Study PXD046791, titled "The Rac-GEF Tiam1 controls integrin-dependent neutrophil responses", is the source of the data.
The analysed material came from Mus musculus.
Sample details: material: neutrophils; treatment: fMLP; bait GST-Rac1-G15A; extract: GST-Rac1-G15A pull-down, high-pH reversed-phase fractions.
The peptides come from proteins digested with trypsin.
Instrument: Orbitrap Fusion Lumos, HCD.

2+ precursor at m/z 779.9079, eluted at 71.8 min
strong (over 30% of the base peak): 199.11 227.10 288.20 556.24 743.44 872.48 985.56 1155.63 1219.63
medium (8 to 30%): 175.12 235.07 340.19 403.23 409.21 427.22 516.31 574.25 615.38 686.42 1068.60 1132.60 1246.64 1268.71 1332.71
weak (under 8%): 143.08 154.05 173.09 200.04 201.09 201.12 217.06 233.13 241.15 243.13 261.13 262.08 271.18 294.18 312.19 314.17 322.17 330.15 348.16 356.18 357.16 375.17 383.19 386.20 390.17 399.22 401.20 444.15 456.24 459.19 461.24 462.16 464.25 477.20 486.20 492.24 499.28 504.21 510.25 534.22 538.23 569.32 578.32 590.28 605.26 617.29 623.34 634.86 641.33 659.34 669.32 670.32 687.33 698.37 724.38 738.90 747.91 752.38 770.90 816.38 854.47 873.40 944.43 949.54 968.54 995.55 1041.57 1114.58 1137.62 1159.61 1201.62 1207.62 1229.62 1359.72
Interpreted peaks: 175.12 -> y1 +R | 288.20 -> y2 +I | 403.23 -> y3 +D | 516.31 -> y4 +L | 615.38 -> y5 +V | 686.42 -> y6 +A | 743.44 -> y7 +G | 872.48 -> y8 +E | 985.56 -> y9 +L | 1132.60 -> y10 +M(ox) | 1219.63 -> y11 +S | 1332.71 -> y12 +I | 227.10 -> b2 +(+26)-AE | 340.19 -> b3 +I | 427.22 -> b4 +S | 574.25 -> b5 +M(ox) | 687.33 -> b6 +L | 816.38 -> b7 +E | 873.40 -> b8 +G | 944.43 -> b9 +A | 271.18 -> y2-NH3 | 386.20 -> y3-NH3 | 499.28 -> y4-NH3 | 854.47 -> y8-H2O | 968.54 -> y9-NH3 | 1068.60 -> y10-CH4SO | 1114.58 -> y10-H2O | 1155.63 -> y11-CH4SO | 1201.62 -> y11-H2O | 1268.71 -> y12-CH4SO | 322.17 -> b3-H2O | 409.21 -> b4-H2O | 510.25 -> b5-CH4SO | 556.24 -> b5-H2O | 623.34 -> b6-CH4SO | 669.32 -> b6-H2O | 752.38 -> b7-CH4SO | 1207.62 -> b12-CH4SO | 199.11 -> a2 | 312.19 -> a3 | 399.22 -> a4 | 659.34 -> a6 | 747.91 -> p-CH4SO 2+ | 770.90 -> p-H2O 2+ | 201.12 -> internal IS | 217.06 -> internal SM(ox)-H2O | 233.13 -> internal M(ox)L-CO | 235.07 -> internal SM(ox) | 243.13 -> internal EI | 261.13 -> internal M(ox)L | 330.15 -> internal ISM(ox)-H2O | 348.16 -> internal ISM(ox) | 390.17 -> internal M(ox)LE | 461.24 -> internal ISM(ox)L | 477.20 -> internal EISM(ox)
Likeliest peptide: (+26)-AEISM(ox)LEGAVLDIR
Confidence in the match: fairly confident, 85%
Mods: an acetaldehyde adduct on the N-terminus and oxidation on M5
Theoretical neutral mass: 1557.8072 Da
Error: -3.8 ppm
Matched intensity: 90%
Bond coverage: 12 of 13
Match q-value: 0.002
Source protein: Glutathione S-transferase class-mu 26 kDa isozyme (P08515)
Location: 90-103
Taxon: Schistosoma japonicum
Residues whose order the peaks leave open: A1-E2